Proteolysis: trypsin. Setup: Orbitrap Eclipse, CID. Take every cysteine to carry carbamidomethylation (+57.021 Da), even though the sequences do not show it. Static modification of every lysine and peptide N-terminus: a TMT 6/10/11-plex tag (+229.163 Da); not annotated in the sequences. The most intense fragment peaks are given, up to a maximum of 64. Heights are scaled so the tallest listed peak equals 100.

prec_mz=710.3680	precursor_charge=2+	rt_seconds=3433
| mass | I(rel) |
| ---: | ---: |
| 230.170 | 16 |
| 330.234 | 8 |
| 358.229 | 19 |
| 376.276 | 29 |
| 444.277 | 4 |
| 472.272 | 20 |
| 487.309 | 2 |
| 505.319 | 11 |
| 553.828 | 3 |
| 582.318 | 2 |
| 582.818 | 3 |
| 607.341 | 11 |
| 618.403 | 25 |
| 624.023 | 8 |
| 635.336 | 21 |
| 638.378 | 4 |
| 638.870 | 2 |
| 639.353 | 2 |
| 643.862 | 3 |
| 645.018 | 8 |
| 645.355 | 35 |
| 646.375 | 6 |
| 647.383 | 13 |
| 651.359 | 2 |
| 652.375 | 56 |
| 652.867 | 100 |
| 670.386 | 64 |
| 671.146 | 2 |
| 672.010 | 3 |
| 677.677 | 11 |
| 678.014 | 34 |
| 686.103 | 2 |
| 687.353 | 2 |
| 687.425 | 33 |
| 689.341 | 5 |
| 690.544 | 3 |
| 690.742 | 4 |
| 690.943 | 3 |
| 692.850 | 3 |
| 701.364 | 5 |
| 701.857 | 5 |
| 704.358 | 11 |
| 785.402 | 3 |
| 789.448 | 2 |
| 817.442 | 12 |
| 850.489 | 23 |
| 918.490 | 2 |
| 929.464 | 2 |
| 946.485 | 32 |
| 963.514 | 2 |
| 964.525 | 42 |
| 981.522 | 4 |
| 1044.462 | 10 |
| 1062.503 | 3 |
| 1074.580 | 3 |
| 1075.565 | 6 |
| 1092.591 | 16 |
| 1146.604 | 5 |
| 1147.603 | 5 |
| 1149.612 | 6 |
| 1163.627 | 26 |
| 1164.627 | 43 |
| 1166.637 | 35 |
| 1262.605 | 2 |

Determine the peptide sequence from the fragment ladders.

The neutral mass of the precursor (m/z 710.3680, 2+) is 1418.721 Da.

The y ladder begins at 19.018 (water plus a proton) and is read from the C-terminus:
y1 376.276: +357.258 = K(+229.16)
y2 505.319: +129.043 = E
y3 618.403: +113.084 = L/I
y4 785.402: +166.999 = S(+79.97)
y6 1062.503: +277.101 = tentatively N + Y, order unknown
Last y -> MH+ (whole peptide): 357.23 = Q with the terminal +229.16

Reading from the N-terminal end, the b series starts at a proton (1.007):
b1 358.229: +357.222 = Q with the terminal +229.16
b2 472.272: +114.043 = N
b3 635.336: +163.064 = Y
b? 1044.462: +409.126 = a gap, not read here
Last b ion to whole peptide (MH+, less water): 357.26 = K(+229.16)

The spectrum is assigned to QNYS[Phospho]LEK, calculated mass 1418.721 Da. The ladders do not distinguish L from I.

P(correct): 99%
Annotated peaks:
230.170 → cleaved tag
330.234 → a1
358.229 → b1
376.276 → y1
444.277 → a2
472.272 → b2
487.309 → y2-H2O
505.319 → y2
607.341 → a3
618.403 → y3
635.336 → b3
687.425 → y4-H3PO4
701.364 → parent-H2O^2
701.857 → parent-NH3^2
704.358 → b4-H3PO4
785.402 → y4
817.442 → b5-H3PO4
850.489 → y5-H3PO4
946.485 → b6-H3PO4
964.525 → y6-H3PO4
1044.462 → b6
1062.503 → y6